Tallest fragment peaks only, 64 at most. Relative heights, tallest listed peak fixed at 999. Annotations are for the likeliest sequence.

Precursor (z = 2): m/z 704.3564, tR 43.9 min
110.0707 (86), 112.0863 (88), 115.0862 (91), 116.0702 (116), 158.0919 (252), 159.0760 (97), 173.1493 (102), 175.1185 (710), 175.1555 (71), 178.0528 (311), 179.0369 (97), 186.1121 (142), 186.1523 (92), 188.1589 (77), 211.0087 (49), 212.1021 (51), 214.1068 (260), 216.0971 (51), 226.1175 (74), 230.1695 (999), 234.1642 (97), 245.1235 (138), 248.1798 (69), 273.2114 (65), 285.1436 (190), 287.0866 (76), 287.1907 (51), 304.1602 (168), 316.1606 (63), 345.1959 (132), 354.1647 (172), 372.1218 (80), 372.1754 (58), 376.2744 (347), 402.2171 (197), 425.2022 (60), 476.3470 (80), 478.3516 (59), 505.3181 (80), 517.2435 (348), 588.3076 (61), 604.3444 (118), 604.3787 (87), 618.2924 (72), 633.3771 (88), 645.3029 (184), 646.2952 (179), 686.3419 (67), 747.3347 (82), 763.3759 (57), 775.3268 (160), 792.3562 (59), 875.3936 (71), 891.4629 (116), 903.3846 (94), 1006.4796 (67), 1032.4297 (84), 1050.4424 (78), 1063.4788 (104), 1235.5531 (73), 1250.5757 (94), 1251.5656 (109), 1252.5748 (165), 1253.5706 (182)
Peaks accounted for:
mz,ion
230.1695,tag ion
287.1907,b1
376.2744,y1
402.2171,b2
505.3181,y2
517.2435,b3
633.3771,y3
747.3347,a5
775.3268,b5
875.3936,a6
891.4629,y5
903.3846,b6
1006.4796,y6
1032.4297,b7
ID: (tmt)-GDN(deam)EEQEK(tmt)
Match probability: 99%
Also possible: -
Modified residues: a TMT 6/10/11-plex tag on the N-terminus, deamidation on N3 and a TMT 6/10/11-plex tag on K8
Elemental formula: C52[13C]8H96N12[15N]2O24
Calculated mass: 1406.6931 Da
Error: +3.7 ppm
Explained intensity: 32%
Bonds covered: 6 of 7
Source protein: Nuclear cap-binding protein subunit 2 (NCBP2, P52298)
Residues: 27-34
Protein's organism: Homo sapiens
Measured neutral mass: 1406.698 Da

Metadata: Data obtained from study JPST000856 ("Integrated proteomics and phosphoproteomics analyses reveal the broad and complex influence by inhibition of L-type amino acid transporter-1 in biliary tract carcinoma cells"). This sample is of Homo sapiens origin. Conditions of this sample: strain: KKU-055; material: biliary tract cancer cells; extract: whole proteome. The sample was digested using trypsin. These spectra were measured on Q Exactive.